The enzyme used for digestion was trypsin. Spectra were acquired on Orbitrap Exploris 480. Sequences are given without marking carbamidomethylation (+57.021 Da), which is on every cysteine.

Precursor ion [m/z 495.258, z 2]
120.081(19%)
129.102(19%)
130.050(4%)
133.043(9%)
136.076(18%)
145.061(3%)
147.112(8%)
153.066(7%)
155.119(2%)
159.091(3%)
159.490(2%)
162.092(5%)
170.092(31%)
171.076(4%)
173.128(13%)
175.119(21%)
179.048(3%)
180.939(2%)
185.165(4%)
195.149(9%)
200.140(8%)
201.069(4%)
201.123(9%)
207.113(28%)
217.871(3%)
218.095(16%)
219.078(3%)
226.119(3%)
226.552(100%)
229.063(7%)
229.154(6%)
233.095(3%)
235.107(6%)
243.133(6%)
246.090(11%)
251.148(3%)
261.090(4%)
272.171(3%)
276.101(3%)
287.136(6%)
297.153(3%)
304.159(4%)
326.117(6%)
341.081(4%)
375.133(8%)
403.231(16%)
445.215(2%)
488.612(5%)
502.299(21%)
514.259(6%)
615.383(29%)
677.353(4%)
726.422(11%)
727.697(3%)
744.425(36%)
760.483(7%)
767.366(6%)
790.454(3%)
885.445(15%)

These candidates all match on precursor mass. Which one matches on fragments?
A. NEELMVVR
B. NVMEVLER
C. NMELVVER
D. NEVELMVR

NMELVVER (C). b and y ions matched: 1 for A, 2 for B, 8 for C and 1 for D.

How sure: 0.99
Annotated peaks: 175.119 is y1 | 218.095 is a2 | 229.063 is b2-NH3 | 246.090 is b2 | 287.136 is y2-NH3 | 304.159 is y2 | 375.133 is b3 | 403.231 is y3 | 502.299 is y4 | 615.383 is y5 | 726.422 is y6-H2O | 744.425 is y6